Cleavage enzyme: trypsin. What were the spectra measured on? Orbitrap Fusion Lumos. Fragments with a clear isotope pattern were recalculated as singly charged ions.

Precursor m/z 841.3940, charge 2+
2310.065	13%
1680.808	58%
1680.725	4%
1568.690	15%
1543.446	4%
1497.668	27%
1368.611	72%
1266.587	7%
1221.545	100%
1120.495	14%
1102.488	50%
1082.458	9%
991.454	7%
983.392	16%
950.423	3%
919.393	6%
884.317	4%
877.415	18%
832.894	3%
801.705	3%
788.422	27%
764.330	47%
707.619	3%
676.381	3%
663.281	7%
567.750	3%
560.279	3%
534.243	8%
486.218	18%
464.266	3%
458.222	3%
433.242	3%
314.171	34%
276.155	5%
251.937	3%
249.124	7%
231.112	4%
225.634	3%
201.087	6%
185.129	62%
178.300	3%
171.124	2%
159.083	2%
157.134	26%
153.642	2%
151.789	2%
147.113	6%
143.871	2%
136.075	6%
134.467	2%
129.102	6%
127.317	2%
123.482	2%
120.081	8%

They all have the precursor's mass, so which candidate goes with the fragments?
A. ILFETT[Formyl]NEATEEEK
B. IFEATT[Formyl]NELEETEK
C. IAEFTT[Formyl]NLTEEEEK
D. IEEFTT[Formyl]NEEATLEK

Result: C, IAEFTT[Formyl]NLTEEEEK. Matched b and y ion counts: 4 for A, 7 for B, 14 for C and 3 for D.

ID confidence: probable
Peak assignments:
147.113  y1
276.155  y2
534.243  y4
663.281  y5
764.330  y6
877.415  y7
991.454  y8
1120.495  y9
1221.545  y10
1368.611  y11
1497.668  y12
1568.690  y13
185.129  b2
314.171  b3
129.102  y1-H2O
1102.488  y9-H2O
157.134  a2
201.087  internal AE
231.112  internal FT-H2O
249.124  internal FT
458.222  internal TT[Formyl]NL
120.081  imm F